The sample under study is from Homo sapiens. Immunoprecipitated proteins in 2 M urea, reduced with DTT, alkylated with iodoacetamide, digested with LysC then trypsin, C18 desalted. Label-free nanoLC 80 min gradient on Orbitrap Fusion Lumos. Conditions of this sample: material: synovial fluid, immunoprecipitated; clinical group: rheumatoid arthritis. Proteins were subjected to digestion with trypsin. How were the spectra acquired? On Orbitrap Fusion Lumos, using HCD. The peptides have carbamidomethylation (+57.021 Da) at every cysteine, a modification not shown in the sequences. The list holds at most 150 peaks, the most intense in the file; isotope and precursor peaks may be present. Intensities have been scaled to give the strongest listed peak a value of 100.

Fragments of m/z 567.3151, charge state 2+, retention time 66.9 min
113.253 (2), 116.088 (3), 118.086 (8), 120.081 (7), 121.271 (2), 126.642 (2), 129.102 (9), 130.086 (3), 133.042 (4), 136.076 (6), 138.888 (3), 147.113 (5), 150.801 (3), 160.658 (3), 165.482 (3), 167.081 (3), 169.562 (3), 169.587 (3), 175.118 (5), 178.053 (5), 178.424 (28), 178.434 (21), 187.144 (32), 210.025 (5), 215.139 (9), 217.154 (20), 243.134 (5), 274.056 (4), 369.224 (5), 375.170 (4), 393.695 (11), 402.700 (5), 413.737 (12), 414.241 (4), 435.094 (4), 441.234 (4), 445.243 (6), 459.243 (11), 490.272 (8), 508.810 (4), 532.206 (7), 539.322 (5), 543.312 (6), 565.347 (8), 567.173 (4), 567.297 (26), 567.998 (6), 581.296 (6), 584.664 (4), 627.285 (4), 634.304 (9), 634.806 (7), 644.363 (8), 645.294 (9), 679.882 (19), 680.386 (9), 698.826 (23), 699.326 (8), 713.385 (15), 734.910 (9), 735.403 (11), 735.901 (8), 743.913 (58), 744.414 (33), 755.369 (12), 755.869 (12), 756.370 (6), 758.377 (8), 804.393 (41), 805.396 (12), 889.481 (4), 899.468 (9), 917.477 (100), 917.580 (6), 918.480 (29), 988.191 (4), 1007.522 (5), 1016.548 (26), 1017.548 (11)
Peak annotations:
- y1+ +V, 118.086
- y2+ +V, 217.154
- y4+ +CL, 490.272
- b5+, 543.312
- b6+ +T, 644.363
- b7+ +C, 804.393
- b7++, 402.700
- b8+ +L, 917.477
- b8++, 459.243
- b9+ +V, 1016.548
- b7-H2O++, 393.695
- b8-H2O+, 899.468
- a8+, 889.481
- internal LTC, 375.170
- imm. C(cam), 133.042
- b7+ isotope, 805.396
- b8+ isotope, 918.480
- b9+ isotope, 1017.548
Matches:
#1 KDVSLTCLVV - 98%
PTMs: only the fixed ones
Explained intensity: 36%
Cleavages seen: 5 of 9
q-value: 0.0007
Cleavage: one end was not made by the enzyme
Order taken from the database: K1-L5